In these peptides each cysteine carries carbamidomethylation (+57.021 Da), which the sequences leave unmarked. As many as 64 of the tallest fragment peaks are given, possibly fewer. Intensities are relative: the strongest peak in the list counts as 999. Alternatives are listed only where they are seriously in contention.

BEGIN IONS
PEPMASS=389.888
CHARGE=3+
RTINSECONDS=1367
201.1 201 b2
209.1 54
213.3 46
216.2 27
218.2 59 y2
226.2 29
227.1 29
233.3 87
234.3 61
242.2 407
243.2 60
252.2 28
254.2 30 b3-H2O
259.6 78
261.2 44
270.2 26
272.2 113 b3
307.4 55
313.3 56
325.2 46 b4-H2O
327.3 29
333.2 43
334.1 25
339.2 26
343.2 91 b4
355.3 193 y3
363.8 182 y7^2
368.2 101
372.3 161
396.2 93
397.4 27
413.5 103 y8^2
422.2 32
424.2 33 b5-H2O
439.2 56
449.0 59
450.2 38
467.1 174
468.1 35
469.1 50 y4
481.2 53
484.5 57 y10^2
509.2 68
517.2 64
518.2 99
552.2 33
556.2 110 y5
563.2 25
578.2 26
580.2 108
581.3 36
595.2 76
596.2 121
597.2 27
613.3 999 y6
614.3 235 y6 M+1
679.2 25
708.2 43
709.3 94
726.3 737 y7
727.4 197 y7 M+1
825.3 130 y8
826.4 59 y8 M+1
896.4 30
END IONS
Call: TVAAVLGSNHAK
Estimated probability: 0.99
Lower-ranked matches: none
PTMs: none
Formula: C50H86N16O16
Calculated mass: 1166.6408 Da
Explained intensity: 55%
Bond coverage: 9 of 11
Protein match: Probable amino-acid-binding protein YxeM (yxeM, P54952)
Measured neutral mass: 1166.642 Da

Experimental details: The sample is from Bacillus subtilis subsp. subtilis NCIB 3610 = ATCC 6051 = DSM 10. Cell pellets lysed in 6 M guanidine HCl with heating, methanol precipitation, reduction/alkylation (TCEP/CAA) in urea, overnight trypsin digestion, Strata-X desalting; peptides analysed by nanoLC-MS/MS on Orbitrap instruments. Proteins were digested with trypsin. Method used for fragmentation: HCD. Fragment m/z values are accurate only to about 0.5.